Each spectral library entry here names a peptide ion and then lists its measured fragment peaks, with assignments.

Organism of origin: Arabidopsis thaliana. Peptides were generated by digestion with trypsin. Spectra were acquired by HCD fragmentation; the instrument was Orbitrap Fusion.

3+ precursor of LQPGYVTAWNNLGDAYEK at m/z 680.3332
121.687	4	?
129.102	8	y1-H2O
130.065	8	?
130.086	8	y1-NH3
131.108	6	?
131.118	52	?
131.473	5	?
136.076	38	imm. Y
144.619	5	?
147.113	10	y1
149.123	5	?
149.541	4	?
155.082	25	int. PG
159.091	67	imm. W
172.108	7	?
177.776	5	?
181.601	5	?
181.634	23	?
208.097	18	?
214.157	7	a2
225.124	31	b2-NH3
229.094	9	int. NN
235.144	7	?
242.150	61	b2
258.146	13	y2-H2O
276.156	16	y2
284.103	10	?
290.153	7	?
301.129	11	int. WN
318.145	68	int. PGY
389.220	26	?
417.214	31	int. PGYV
439.218	21	y3
472.220	11	?
500.251	20	?
510.257	36	y4
559.285	7	b5
561.305	8	?
571.289	16	?
588.263	8	?
589.290	13	?
625.291	11	y5
640.656	7	?
682.306	100	y6
759.399	7	b7
775.382	13	?
795.388	34	y7
830.444	8	b8
889.435	8	?
892.402	8	y8-NH3
899.429	7	y16(2+)
909.429	35	y8
990.441	7	?
1003.444	7	?
1004.467	11	?
1006.449	15	y9-NH3
1023.474	34	y9
1192.517	8	y10-NH3
1209.555	16	y10
1210.555	19	y10 iso1
1280.590	8	y11
1364.595	9	y12-NH3
1381.625	14	y12
1382.647	19	?
Assignment confidence: secure

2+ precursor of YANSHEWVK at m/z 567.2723
84.082	30	imm. K-NH3
84.151	4	?
87.056	6	imm. N
89.072	5	?
95.981	5	?
101.071	5	?
110.073	10	imm. H
119.050	4	?
129.104	29	y1-H2O
130.066	5	?
130.088	22	y1-NH3
136.077	100	imm. Y
147.115	30	y1
156.078	8	?
162.381	4	?
181.620	10	?
181.639	9	?
181.790	4	?
183.078	7	?
198.127	13	?
200.106	11	?
207.116	45	a2
223.110	5	?
226.122	22	?
234.895	4	?
235.111	21	b2
246.184	10	y2
255.149	5	?
297.159	6	?
349.157	7	b3
349.687	5	y5(2+)
383.117	4	?
432.268	7	y3
433.828	4	?
436.184	5	b4
446.211	8	?
450.225	9	y7(2+)
453.182	4	?
468.185	7	?
485.748	23	y8(2+)
506.123	5	?
532.261	7	?
540.225	5	int. SHEW
549.124	8	?
550.113	11	?
550.258	7	?
552.261	5	int. HEWV
561.312	10	y4
637.255	5	?
654.275	9	?
669.327	7	?
698.376	13	y5
702.299	11	b6
725.328	5	?
753.344	6	?
785.406	15	y6
824.380	6	?
888.372	11	b7
899.452	31	y7
970.488	14	y8
987.442	8	b8
Assignment confidence: secure